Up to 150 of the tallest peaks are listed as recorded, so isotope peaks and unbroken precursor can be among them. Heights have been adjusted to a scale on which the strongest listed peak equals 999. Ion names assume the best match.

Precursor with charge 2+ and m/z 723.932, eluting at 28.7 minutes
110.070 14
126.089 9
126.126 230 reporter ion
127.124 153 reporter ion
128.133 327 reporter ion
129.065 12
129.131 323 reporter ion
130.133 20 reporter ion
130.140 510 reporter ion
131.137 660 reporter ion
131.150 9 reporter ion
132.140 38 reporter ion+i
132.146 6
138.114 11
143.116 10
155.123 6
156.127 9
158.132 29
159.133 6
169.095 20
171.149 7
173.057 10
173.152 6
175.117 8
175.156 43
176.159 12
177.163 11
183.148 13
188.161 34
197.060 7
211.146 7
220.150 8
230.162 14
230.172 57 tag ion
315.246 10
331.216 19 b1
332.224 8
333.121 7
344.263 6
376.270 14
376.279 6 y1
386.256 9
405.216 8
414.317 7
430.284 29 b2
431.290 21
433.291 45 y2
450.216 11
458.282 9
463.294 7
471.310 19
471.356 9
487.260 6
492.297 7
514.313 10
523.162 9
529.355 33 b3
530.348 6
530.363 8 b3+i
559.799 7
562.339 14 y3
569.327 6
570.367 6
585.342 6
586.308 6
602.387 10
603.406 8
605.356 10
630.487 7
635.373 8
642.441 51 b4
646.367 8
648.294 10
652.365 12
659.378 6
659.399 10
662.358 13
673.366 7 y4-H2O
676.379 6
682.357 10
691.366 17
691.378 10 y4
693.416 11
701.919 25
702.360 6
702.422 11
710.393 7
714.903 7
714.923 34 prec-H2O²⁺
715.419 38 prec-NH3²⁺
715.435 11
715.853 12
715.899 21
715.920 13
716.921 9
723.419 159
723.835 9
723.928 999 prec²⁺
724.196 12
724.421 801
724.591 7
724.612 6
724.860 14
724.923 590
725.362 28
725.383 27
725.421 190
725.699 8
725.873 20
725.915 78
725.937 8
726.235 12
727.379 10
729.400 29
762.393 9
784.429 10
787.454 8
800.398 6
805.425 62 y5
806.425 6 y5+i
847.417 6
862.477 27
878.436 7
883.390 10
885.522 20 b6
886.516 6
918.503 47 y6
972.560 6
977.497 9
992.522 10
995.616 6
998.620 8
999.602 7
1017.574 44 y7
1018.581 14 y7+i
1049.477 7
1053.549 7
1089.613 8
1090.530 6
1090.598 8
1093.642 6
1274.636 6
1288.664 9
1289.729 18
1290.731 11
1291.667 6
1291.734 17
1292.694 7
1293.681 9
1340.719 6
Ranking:
- [+229.1629]-TVVLNEEGK[+229.1629] (0.99)
Modified residues: a TMT 6/10/11-plex tag on the N-terminus and a TMT 6/10/11-plex tag on K9
Monoisotopic mass: 1445.8495 Da
Share of listed intensity explained: 55%
Bonds covered: 8 of 8
Neutral mass: 1445.849 Da
Specificity: one end was not made by the enzyme
Order not fixed by the main ion series: none

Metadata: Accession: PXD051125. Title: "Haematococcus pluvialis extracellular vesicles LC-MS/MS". Recorded for this sample: organism: Haematococcus pluvialis; material: extracellular vesicles from culture medium; treatment: high light (350 µmol/m2/s) and sodium acetate (45 mM) stress; extract: exosome protein extraction kit, tryptic peptides; method: TMT labelling, HPLC fractionation, LC-MS/MS. Protease for the digest: trypsin.